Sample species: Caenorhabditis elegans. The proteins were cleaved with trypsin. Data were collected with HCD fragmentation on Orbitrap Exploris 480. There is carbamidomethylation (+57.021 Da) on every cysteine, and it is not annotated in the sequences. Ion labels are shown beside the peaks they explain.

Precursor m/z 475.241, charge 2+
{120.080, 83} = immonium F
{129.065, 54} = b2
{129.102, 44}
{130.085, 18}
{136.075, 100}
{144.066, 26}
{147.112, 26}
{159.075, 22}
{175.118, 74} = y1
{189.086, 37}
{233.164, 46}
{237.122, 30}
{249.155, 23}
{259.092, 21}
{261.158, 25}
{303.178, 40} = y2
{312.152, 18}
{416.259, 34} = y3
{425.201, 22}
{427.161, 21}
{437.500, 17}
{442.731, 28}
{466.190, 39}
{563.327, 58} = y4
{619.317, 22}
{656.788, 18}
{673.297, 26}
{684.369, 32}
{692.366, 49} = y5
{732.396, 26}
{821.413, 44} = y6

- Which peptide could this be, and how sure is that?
  GAEEFIQR
Confidence: 99%